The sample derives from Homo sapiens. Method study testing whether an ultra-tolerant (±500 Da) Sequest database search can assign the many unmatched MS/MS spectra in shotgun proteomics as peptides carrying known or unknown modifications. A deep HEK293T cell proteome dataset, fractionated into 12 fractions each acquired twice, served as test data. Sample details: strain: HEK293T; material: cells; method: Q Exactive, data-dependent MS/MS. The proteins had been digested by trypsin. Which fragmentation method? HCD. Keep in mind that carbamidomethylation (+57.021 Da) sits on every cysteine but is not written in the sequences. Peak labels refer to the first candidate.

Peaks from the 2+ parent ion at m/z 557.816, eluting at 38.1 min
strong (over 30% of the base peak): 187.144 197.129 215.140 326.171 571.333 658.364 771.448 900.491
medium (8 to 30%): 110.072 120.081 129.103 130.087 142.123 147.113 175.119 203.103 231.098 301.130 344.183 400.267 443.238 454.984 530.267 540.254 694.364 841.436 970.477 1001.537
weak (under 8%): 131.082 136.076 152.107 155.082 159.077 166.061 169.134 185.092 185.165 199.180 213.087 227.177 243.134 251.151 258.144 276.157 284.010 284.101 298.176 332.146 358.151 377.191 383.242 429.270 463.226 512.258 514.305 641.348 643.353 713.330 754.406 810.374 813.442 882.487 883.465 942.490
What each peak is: 147.113: y(1) +K; 400.267: y(3) +PR; 514.305: y(4) +N; 571.333: y(5) +G; 658.364: y(6) +S; 771.448: y(7) +L; 900.491: y(8) +E; 1001.537: y(9) +T; 215.140: b(2) +LT; 344.183: b(3) +E; 129.103: y(1)-H2O; 130.087: y(1)-NH3; 383.242: y(3)-NH3; 882.487: y(8)-H2O; 883.465: y(8)-NH3; 197.129: b(2)-H2O; 326.171: b(3)-H2O; 187.144: a(2); 203.103: int. TE-CO; 213.087: int. TE-H2O; 231.098: int. TE; 243.134: int. EL; 258.144: int. LSG
Candidates:
1. LTELSGNPRK (prob. 0.99)
Modifications: none | Elemental formula: C47H83N15O16 | Bonds covered: 8 of 9 | Precursor neutral mass: 1113.617 Da | Residues whose order the peaks leave open: P8-R9